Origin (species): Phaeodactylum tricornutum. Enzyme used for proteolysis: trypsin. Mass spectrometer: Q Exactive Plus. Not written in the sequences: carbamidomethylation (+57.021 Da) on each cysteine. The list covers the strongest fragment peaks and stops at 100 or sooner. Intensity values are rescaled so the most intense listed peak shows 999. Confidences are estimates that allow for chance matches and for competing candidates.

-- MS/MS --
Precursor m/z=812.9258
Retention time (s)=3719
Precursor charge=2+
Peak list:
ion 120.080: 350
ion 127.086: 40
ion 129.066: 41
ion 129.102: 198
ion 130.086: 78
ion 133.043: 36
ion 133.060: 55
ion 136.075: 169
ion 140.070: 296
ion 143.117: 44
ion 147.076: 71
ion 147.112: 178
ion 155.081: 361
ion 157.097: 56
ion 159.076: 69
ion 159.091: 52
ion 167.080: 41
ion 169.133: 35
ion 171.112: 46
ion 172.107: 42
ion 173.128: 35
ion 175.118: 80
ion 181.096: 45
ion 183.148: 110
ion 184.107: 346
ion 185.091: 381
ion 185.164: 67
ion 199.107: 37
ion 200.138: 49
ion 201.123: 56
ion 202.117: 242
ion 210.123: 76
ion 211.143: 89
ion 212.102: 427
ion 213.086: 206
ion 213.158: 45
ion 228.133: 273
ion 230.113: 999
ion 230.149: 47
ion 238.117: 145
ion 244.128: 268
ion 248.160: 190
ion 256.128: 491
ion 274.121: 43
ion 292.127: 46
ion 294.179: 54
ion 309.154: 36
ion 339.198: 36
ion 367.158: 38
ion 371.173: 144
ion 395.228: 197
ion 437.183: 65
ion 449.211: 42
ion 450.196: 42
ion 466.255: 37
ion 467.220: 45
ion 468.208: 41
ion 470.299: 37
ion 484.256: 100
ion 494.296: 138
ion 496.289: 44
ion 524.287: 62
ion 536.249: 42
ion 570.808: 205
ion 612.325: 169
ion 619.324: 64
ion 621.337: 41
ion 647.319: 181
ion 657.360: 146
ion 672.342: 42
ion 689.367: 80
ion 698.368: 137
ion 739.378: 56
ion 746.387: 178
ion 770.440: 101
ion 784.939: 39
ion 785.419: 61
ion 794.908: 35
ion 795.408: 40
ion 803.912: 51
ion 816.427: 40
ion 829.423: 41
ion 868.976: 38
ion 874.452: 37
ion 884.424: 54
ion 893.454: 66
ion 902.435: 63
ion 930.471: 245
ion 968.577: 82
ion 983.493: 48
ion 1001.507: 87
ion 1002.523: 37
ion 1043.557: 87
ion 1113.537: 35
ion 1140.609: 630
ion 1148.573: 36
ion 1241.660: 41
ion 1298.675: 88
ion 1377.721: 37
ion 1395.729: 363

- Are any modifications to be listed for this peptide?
  None to report.

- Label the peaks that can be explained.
  immonium F at 120.080 | int(PG-CO) at 127.086 | y1-H2O at 129.102 | y1-NH3 at 130.086 | immonium C(cam) at 133.043 | immonium Y at 136.075 | y1 at 147.112 | int(PG) at 155.081 | int(GT) at 159.076 | int(TP-CO) at 171.112 | int(TP-H2O) at 181.096 | int(PL-CO) at 183.148 | int(TP) at 199.107 | a2 at 202.117 | int(PL) at 211.143 | b2-H2O at 212.102 | b2-NH3 at 213.086 | b2 at 230.113 | y2-H2O at 230.149 | int(TPG-H2O) at 238.117 | y2 at 248.160 | int(TPG) at 256.128 | int(LC) at 274.121 | b3-H2O at 309.154 | b4-NH3 at 367.158 | int(PLC) at 371.173 | y3 at 395.228 | int(CLY) at 437.183 | b5-H2O at 467.220 | b5-NH3 at 468.208 | int(PLCL) at 484.256 | y4 at 494.296 | int(CLYV) at 536.249 | y9 2+ at 570.808 | y10-H2O 2+ at 612.325 | y10 2+ at 621.337 | int(PLCLY) at 647.319 | y5 at 657.360 | y12-H2O 2+ at 689.367 | y12 2+ at 698.368 | int(PLCLYV) at 746.387 | y6 at 770.440 | parent-H2O 2+ at 803.912 | y7 at 930.471 | y8 at 1043.557 | b10-H2O at 1113.537 | y9 at 1140.609 | y10 at 1241.660 | y11 at 1298.675 | y12-H2O at 1377.721 | y12 at 1395.729

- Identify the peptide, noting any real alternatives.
  QTPGTPLCLYVFTK
Confidence: 99%
Other possibilities: -

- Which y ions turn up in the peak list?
  y1, y2, y3, y4, y5, y6, y7, y8, y9, y10, y11 and y12.

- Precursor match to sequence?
  The error is +2.4 ppm, given a calculated m/z of 812.9238.

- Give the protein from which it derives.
  Aldehyde dehydrogenase domain-containing protein (PTTT1_LOCUS35061, A0A8J9TA36), residues 363 to 376.

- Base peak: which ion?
  The m/z 230.113 peak is b2, meaning the first 2 residues (QT), charge 1+.